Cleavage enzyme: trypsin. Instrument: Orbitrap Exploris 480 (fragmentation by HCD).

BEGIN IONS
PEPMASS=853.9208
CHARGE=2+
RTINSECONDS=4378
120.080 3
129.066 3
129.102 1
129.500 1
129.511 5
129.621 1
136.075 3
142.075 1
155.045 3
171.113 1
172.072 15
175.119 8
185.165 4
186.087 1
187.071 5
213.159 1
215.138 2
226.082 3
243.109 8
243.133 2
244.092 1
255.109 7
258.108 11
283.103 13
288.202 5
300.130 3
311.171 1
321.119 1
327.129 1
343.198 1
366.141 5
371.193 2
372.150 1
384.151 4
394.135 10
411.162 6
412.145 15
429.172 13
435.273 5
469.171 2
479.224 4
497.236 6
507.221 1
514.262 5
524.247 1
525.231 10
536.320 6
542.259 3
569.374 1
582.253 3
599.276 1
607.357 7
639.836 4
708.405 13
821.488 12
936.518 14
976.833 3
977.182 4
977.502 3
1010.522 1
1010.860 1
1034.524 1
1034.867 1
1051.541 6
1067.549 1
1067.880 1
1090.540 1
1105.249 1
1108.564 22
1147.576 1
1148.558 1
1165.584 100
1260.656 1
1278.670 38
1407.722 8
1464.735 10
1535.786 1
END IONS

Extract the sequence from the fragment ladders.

In neutral form, the 2+ precursor at m/z 853.9208 has a mass of 1705.827 Da.

For the y series, read from the C-terminus and start from water plus a proton (19.018):
y1 175.119: +156.101 = R
y2 288.202: +113.083 = L/I
y3 435.273: +147.071 = F
y4 536.320: +101.047 = T
y5 607.357: +71.037 = A
y6 708.405: +101.048 = T
y7 821.488: +113.083 = L/I
y8 936.518: +115.030 = D
y9 1051.541: +115.023 = D
y10 1108.564: +57.023 = G
y11 1165.584: +57.020 = G
y12 1278.670: +113.086 = L/I
y13 1407.722: +129.052 = E
y14 1464.735: +57.013 = G
y15 1535.786: +71.051 = A
From the end of the y ladder to the whole peptide (MH+): 171.05 = maybe G + N; order not shown

b fragments, read from the N-terminus, starting with one proton (1.007):
b2 172.072: +171.065 = maybe G + N; order not shown
b3 243.109: +71.037 = A
b4 300.130: +57.021 = G
b5 429.172: +129.042 = E
b6 542.259: +113.087 = L/I
b7 599.276: +57.017 = G

Partial sequence: [171.065]AGELGGDDLTATFLR. Mass does not tell L from I, so L stands for either.

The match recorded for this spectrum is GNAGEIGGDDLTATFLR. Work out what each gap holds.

171.065 Da is GN, whose residues add up to 171.064.
Whole peptide: calculated 1705.827 Da, measured 1705.827.

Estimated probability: 0.98
Identified fragments:
y11 1165.584
y12 1278.670
y10 1108.564
b2 172.072
b5-17 412.145
y8 936.518
b4-17 283.103
b5 429.172
y6 708.405
y7 821.488
int(AGE) 258.108
b6-17 525.231
y14 1464.735
b3 243.109
y1 175.119
y13 1407.722
y5 607.357
y9 1051.541
y4 536.320
b5-18 411.162
a6 514.262
y3 435.273
y2 288.202
int(GE) 187.071
y12^2 639.836
b6 542.259
b3-17 226.082
int(AG) 129.066
b4 300.130
F immonium 120.080
b7-17 582.253
b2-17 155.045
int(AGEI) 371.193
int(LT) 215.138
int(EI) 243.133
y9-17 1034.524
y11-18 1147.576
int(NAGE) 372.150
y11-17 1148.558
b6-18 524.247
int(NA) 186.087
b7 599.276
y12-18 1260.656
y15 1535.786
int(IG) 171.113